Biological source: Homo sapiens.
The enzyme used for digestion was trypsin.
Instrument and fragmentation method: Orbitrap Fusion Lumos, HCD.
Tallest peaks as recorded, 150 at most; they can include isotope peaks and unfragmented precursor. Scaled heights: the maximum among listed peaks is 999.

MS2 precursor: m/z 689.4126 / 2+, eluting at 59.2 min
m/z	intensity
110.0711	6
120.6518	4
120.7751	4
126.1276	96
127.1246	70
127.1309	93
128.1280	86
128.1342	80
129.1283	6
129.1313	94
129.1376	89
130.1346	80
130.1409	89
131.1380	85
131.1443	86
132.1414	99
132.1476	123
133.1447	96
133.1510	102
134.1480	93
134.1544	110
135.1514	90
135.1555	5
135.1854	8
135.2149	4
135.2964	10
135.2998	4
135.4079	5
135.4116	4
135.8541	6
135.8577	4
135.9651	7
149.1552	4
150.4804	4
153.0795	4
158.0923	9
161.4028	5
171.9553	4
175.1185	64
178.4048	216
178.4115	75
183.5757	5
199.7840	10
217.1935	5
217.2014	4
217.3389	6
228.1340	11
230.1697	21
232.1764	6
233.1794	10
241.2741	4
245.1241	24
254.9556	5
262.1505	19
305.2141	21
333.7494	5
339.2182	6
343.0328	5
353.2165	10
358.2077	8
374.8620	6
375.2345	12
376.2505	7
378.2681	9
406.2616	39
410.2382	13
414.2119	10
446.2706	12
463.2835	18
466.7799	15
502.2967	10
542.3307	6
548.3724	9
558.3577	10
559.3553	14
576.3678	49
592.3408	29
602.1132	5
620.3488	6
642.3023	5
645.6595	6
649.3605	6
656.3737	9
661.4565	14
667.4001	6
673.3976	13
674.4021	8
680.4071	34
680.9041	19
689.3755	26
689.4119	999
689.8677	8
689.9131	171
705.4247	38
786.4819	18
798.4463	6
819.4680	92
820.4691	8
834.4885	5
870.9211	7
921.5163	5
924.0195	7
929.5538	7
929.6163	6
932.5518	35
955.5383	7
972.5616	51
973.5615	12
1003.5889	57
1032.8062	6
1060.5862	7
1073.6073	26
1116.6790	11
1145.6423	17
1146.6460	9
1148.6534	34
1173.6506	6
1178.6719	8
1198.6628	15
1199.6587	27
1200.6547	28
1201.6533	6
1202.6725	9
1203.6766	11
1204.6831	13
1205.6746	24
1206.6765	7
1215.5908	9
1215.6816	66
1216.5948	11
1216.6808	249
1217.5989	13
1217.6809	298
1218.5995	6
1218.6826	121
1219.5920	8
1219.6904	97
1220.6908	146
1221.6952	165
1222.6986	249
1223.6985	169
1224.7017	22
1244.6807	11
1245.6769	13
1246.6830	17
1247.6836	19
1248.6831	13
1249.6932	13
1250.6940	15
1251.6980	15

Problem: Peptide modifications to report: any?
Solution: Yes, this peptide carries a TMTpro tag on the N-terminus.

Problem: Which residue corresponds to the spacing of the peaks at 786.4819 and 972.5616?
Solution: gap=186.0797; residue=tryptophan (W); residue mass=186.0793

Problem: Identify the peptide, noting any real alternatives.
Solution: [+304.2071]-TWLNIALSR
Est. probability: 99%
Close rivals: n/a

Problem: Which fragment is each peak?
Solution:
reporter 126.1276
reporter 127.1246
reporter 127.1309
reporter 128.1280
reporter 128.1342
reporter 129.1283
reporter 129.1313
reporter 129.1376
reporter 130.1346
reporter 130.1409
reporter 131.1380
reporter 131.1443
reporter 132.1414
reporter 132.1476
reporter 133.1447
reporter 133.1510
reporter 134.1480
reporter 134.1544
reporter 135.1514
reporter 135.1555
y1-NH3+ 158.0923
y1+ 175.1185
y2-NH3+ 245.1241
y2+ 262.1505
tag ion 305.2141
y3-NH3+ 358.2077
y3+ 375.2345
a1+ 378.2681
b1+ 406.2616
int. WLN 414.2119
y4+ 446.2706
y5-NH3+ 542.3307
y5+ 559.3553
b2+ 592.3408
y6-NH3+ 656.3737
y6+ 673.3976
y6+ isotope 674.4021
precursor-H2O++ 680.4071
precursor-H2O++ isotope 680.9041
precursor++ 689.4119
precursor++ isotope 689.9131
b3+ 705.4247
y7+ 786.4819
b4+ 819.4680
b4+ isotope 820.4691
b5+ 932.5518
y8-NH3+ 955.5383
y8+ 972.5616
y8+ isotope 973.5615
b6+ 1003.5889
b7+ 1116.6790

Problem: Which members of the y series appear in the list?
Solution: y1, y2, y3, y4, y5, y6, y7 and y8.

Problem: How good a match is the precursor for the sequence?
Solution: Since the calculated m/z is 689.4123, the error works out to +0.4 ppm.